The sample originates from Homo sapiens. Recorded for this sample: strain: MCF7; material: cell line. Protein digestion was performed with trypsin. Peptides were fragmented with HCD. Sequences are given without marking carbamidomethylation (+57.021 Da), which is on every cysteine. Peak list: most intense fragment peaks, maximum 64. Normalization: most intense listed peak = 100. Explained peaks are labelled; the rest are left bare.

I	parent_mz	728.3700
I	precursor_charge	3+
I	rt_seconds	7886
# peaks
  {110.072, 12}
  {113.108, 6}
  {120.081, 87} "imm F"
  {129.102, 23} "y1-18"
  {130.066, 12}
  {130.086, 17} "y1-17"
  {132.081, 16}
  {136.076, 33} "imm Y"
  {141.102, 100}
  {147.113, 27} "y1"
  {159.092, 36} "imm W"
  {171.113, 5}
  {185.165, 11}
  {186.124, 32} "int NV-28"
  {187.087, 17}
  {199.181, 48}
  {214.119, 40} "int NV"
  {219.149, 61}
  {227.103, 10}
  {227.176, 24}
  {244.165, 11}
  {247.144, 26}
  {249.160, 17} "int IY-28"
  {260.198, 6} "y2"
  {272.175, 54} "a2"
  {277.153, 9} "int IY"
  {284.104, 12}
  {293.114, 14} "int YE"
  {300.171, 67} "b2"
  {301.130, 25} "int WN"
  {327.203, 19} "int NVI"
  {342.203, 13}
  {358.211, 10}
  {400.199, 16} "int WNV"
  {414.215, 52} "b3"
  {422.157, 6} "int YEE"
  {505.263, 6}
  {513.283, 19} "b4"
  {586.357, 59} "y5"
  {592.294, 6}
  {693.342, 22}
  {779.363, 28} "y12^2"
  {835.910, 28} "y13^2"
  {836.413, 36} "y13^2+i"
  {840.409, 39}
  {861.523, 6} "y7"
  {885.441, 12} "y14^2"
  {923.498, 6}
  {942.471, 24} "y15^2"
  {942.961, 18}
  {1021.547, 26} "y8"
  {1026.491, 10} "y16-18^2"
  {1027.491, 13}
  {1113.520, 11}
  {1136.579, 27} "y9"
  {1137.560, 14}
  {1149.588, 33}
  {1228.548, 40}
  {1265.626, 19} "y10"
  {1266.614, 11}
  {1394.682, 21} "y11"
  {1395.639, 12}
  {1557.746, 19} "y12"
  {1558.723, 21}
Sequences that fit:
1. IWNVIYEEN[Deamidated]CFKPQTIK (secure)
Mods: deamidation on N9; Calculated monoisotopic mass: 2182.0769 Da; Bonds covered: 12 of 16; Order not shown by the fragments: I1-W2, F11-K12, P13-T15